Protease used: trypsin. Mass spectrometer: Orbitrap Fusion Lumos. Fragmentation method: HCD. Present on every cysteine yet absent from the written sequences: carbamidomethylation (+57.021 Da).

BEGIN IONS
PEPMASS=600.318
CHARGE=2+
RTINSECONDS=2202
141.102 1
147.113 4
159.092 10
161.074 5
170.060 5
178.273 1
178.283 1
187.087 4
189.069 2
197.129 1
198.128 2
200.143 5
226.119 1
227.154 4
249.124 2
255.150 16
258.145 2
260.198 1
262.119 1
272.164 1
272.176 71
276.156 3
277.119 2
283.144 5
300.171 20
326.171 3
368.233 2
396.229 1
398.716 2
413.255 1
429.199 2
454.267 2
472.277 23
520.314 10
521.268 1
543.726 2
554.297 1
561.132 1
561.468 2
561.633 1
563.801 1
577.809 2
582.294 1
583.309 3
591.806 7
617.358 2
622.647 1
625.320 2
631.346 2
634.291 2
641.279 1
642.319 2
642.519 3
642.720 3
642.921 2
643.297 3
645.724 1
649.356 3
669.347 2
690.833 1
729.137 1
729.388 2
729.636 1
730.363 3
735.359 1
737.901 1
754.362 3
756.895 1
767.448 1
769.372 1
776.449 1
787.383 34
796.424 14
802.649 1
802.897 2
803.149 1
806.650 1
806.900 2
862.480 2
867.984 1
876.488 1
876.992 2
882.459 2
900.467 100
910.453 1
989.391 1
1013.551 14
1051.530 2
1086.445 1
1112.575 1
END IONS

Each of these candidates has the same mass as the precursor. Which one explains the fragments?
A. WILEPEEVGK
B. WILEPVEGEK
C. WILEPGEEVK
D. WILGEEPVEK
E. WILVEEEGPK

Candidate D. Matching the b and y ions to the spectrum gives 6 for A, 7 for B, 6 for C, 9 for D and 6 for E.

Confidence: 99%
Assigned peaks:
y1 147.113
y2 276.156
y4 472.277
y6 730.363
y7 787.383
y8 900.467
y9 1013.551
b2 300.171
b3 413.255
y2-H2O 258.145
y4-H2O 454.267
y5-H2O 583.309
y7-H2O 769.372
y8-H2O 882.459
a2 272.176
prec-NH3^2+ 591.806
int. PV 197.129
int. EPV 326.171
int. LGEE 429.199
immonium W 159.092